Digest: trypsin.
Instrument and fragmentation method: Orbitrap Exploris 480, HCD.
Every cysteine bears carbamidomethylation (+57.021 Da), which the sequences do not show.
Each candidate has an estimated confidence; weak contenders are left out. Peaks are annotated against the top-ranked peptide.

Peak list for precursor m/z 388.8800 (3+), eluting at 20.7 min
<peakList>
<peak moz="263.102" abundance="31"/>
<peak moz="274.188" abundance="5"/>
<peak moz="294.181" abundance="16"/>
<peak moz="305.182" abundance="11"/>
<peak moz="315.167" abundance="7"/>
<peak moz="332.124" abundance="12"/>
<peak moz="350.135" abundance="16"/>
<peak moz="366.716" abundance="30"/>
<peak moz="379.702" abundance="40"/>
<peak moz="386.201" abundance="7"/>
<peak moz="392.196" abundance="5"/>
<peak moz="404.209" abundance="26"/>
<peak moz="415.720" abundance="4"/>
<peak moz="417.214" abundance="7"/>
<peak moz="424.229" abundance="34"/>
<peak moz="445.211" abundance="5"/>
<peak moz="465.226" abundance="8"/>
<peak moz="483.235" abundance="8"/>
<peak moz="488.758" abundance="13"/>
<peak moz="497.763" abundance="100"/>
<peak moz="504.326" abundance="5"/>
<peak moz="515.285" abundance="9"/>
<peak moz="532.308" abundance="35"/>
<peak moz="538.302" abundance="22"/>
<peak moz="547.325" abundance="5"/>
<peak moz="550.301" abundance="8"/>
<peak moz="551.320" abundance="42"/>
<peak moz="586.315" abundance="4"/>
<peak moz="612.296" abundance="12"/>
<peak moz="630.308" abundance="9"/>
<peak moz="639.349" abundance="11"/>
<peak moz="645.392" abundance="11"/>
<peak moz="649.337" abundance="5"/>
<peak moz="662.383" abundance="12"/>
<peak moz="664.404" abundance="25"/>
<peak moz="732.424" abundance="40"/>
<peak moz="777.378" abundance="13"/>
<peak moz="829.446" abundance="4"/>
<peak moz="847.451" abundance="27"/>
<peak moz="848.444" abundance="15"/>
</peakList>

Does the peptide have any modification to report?
Nope.

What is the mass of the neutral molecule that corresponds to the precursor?
Mass (neutral) 1163.618 Da, computed as (m/z − 1.00728) × 3.

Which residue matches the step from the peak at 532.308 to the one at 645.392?
The step is 113.084; leucine or isoleucine (L/I) has residue mass 113.084 and matches it.

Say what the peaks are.
- 532.308: y5+
- 645.392: y6+
- 732.424: y7+
- 366.716: y7++
- 847.451: y8+
- 424.229: y8++
- 497.763: y9++
- 386.201: y4-H2O+
- 515.285: y5-NH3+
- 829.446: y8-H2O+
- 415.720: y8-NH3++
- 488.758: y9-H2O++
- 263.102: internal FD
- 315.167: internal KGE
- 332.124: internal FDS-H2O
- 350.135: internal FDS

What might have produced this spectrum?
GIFDSIKGEAK
Reliability: confident

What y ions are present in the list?
y5, y6, y7, y8 and y9.